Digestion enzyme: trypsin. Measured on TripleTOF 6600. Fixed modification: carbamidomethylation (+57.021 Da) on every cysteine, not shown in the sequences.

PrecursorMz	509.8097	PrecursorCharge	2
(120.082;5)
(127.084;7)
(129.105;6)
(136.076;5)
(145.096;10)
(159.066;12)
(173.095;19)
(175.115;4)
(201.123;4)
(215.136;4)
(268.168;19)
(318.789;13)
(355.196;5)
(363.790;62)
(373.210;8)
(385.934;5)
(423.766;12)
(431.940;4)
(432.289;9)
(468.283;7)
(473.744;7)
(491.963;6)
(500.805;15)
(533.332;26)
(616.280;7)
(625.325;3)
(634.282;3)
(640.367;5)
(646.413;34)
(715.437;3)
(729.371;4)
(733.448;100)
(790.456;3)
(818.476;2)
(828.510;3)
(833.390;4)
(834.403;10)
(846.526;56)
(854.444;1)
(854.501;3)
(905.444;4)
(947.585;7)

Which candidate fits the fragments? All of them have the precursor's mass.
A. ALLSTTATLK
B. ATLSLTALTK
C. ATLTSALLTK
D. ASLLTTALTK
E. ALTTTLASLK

Option: B; peptide: ATLSLTALTK.

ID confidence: high
Annotated peaks: y7 = 733.448, y8 = 846.526, y6 = 646.413, y5 = 533.332, b2 = 173.095, b3-H2O = 268.168, parent-H2O++ = 500.805, y8++ = 423.766, a2 = 145.096, y4 = 432.289, b4 = 373.210, y9 = 947.585, b5-H2O = 468.283, y1-H2O = 129.105, b4-H2O = 355.196, b7-H2O = 640.367, internal LS = 201.123, y7-H2O = 715.437, y8-H2O = 828.510, b9-H2O = 854.501